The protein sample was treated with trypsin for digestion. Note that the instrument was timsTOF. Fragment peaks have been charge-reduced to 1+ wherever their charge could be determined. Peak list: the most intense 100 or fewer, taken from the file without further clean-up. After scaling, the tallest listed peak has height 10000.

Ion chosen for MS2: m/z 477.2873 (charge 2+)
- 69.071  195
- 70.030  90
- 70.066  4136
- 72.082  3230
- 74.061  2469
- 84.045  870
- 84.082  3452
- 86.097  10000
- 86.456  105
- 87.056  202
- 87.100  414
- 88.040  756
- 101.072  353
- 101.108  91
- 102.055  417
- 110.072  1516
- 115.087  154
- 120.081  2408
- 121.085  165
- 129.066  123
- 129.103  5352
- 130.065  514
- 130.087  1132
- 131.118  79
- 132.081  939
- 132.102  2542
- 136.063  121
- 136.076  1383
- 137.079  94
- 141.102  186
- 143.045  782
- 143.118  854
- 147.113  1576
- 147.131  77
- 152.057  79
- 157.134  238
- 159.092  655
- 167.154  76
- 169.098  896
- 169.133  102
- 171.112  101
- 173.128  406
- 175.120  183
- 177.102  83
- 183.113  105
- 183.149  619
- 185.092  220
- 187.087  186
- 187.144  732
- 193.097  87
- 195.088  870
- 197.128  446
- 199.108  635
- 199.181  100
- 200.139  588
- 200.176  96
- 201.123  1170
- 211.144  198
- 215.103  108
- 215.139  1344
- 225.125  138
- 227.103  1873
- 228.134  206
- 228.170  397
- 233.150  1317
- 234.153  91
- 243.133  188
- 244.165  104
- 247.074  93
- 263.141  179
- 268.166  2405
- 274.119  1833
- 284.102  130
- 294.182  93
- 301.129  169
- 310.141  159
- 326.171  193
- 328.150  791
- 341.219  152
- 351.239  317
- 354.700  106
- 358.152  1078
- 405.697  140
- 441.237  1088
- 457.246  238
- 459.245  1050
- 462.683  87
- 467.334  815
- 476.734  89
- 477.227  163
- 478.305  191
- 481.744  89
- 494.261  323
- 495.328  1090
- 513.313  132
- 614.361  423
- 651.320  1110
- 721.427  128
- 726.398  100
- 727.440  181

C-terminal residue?
Leucine or isoleucine (L/I)

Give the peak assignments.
{"132.102": "y1", "233.150": "y2", "459.245": "y4", "726.398": "y7", "228.170": "b2", "495.328": "b5", "721.427": "b7", "215.139": "y2-H2O", "441.237": "y4-H2O", "211.144": "b2-NH3", "101.108": "a1", "200.176": "a2", "467.334": "a5", "268.166": "internal VPA", "310.141": "internal PET-H2O", "326.171": "internal VPE", "328.150": "internal PET", "494.261": "internal PAVPE", "70.066": "imm P", "72.082": "imm V", "74.061": "imm T", "84.045": "imm E-H2O", "84.082": "imm K-NH3", "86.097": "imm L/I", "102.055": "imm E", "87.100": "imm L/I+i", "234.153": "y2+i"}

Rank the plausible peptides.
KVPAVPETL, probability 0.95

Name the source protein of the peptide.
Large ribosomal subunit protein uL30 (Rpl7, P14148), residues 32 to 40.